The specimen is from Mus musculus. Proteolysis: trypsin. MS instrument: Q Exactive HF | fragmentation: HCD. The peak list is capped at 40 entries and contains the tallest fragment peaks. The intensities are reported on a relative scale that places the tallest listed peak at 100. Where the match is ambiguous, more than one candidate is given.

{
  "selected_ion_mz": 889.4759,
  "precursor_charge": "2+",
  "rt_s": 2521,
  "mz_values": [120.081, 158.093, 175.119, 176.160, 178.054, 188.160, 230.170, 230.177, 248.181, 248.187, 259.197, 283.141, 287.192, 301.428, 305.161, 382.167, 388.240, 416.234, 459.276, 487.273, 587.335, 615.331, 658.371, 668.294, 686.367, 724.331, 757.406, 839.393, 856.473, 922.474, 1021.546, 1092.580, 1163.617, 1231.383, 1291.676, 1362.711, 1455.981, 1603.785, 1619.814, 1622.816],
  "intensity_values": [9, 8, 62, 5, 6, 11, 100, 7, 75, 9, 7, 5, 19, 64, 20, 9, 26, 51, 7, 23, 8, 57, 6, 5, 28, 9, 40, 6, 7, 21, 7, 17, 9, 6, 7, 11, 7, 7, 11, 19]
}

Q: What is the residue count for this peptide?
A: Its length is 17 residues.

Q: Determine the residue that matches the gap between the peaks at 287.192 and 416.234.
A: With a residue mass of 129.043, glutamate (E) matches the gap of 129.042.

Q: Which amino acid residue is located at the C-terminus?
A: Residue: arginine (R).

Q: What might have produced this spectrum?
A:
1) [+229.1629]-GEAQAAVGSGGGVSVFR [0.99]

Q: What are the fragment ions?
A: 120.08 is imm(F); 158.09 is y1-NH3; 175.12 is y1; 230.17 is cleaved tag; 259.20 is a1; 287.19 is b1; 305.16 is y2-NH3; 388.24 is a2; 416.23 is b2; 459.28 is a3; 487.27 is b3; 587.34 is a4; 615.33 is b4; 658.37 is a5; 686.37 is b5; 757.41 is b6; 856.47 is b7; 922.47 is y10; 1021.55 is y11; 1092.58 is y12; 1163.62 is y13; 1291.68 is y14; 1362.71 is y15

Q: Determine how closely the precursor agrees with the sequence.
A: That is an error of +2.9 ppm, since the calculated m/z is 889.4734.

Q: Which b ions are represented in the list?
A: b1, b2, b3, b4, b5, b6 and b7.

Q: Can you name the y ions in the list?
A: y1, y10, y11, y12, y13, y14 and y15.